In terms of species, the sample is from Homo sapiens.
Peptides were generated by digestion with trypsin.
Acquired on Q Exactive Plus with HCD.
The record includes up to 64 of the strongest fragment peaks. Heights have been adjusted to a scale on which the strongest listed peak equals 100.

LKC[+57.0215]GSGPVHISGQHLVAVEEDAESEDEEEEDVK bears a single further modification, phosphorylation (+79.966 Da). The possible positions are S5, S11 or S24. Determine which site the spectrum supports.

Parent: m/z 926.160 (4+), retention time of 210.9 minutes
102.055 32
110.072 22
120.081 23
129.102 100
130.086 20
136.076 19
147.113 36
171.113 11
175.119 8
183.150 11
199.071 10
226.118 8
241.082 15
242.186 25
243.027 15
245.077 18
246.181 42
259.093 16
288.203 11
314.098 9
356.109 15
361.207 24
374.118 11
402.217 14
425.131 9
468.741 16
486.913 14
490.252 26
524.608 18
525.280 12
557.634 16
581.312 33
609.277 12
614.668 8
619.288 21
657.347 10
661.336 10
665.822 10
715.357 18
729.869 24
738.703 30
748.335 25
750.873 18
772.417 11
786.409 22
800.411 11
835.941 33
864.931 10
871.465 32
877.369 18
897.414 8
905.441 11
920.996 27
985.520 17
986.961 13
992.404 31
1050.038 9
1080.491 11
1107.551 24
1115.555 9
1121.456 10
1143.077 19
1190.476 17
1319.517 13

Modification at S24 explains b17(3+) at 581.312, b16(2+) at 835.941 and b17(2+) at 871.465; modification at S11 does not. Judged by b17(3+) at 581.312, b16(2+) at 835.941 and b17(2+) at 871.465, the fit is to S24 and not to S5. The modification is placed on S24, which gives LKC[+57.0215]GSGPVHISGQHLVAVEEDAES[+79.9663]EDEEEEDVK.

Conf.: confident
Identified fragments: y1 (147.113), y2 (246.181), y3 (361.207), y4 (490.252), y5 (619.288), y6 (748.335), y7 (877.369), y8 (992.404), y9 (1121.456), b2 (242.186), b3 (402.217), b9(2+) (468.741), b10(2+) (525.280), b13(2+) (661.336), b14(2+) (729.869), b14(3+) (486.913), b15(2+) (786.409), b15(3+) (524.608), b16(2+) (835.941), b16(3+) (557.634), b17(2+) (871.465), b17(3+) (581.312), b18(2+) (920.996), b19(2+) (985.520), b19(3+) (657.347), b20(2+) (1050.038), b21(2+) (1107.551), b21(3+) (738.703), b22(2+) (1143.077), y1-H2O (129.102), y1-NH3 (130.086), y10-H3PO4 (1190.476), y11-H3PO4 (1319.517), VA internal (171.113), EE-H2O internal (241.082), ED internal (245.077), EE internal (259.093), EED-H2O internal (356.109), EED internal (374.118), immonium E (102.055), immonium H (110.072)